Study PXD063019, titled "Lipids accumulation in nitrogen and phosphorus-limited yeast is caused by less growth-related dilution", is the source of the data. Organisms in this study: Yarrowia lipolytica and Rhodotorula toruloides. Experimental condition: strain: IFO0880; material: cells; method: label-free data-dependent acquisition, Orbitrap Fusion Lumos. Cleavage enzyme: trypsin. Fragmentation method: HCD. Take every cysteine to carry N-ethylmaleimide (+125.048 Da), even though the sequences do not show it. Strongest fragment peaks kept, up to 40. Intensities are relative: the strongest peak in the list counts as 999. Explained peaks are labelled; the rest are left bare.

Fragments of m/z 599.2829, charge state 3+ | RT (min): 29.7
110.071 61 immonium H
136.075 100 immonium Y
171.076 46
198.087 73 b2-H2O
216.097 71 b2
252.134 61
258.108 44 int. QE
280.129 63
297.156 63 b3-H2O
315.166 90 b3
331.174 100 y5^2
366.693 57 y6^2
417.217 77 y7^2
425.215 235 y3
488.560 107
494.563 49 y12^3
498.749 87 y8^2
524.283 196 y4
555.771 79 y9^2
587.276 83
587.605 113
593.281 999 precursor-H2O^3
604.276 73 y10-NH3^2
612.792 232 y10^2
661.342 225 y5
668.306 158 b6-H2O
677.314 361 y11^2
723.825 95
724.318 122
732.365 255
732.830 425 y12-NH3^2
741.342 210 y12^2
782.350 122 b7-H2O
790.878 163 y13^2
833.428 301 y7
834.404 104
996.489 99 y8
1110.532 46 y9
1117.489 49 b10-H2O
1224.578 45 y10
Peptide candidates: {"QSVQENNYTAHVYSR": 0.99}
Modifications: none
Mass error: -0.9 ppm
Bond coverage: 11 of 14
Order taken from the database: Q1-S2, Y13-R15